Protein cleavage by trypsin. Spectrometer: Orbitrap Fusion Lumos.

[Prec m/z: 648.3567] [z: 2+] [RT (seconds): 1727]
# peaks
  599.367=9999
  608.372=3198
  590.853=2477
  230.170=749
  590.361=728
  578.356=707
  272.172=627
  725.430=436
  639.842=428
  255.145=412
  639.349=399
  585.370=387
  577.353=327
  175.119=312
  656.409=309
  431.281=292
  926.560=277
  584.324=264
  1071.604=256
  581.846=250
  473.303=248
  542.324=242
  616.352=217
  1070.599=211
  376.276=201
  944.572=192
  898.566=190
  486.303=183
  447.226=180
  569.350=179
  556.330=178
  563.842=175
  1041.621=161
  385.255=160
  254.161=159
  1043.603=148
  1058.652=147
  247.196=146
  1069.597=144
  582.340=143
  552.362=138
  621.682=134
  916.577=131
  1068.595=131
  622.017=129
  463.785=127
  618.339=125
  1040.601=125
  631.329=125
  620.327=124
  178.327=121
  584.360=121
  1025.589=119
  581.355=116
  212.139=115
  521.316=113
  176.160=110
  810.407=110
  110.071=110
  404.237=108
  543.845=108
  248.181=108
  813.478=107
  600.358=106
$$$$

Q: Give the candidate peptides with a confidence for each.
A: (+229.16)-SRS(+79.97)AVTLPR (prob. 98%)

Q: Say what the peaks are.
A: 175.119: y1, 230.170: whole tag, 254.161: y2-H2O, 255.145: y2-NH3, 272.172: y2, 385.255: y3, 447.226: b6-H2O++, 463.785: b7-H3PO4++, 473.303: b2, 486.303: y4, 542.324: b3-H3PO4, 585.370: y5, 599.367: prec-H3PO4++, 639.349: prec-H2O++, 639.842: prec-NH3++, 656.409: y6, 725.430: y7-H3PO4, 810.407: b5, 813.478: b6-H3PO4, 926.560: b7-H3PO4

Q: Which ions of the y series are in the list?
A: y1, y2, y3, y4, y5 and y6.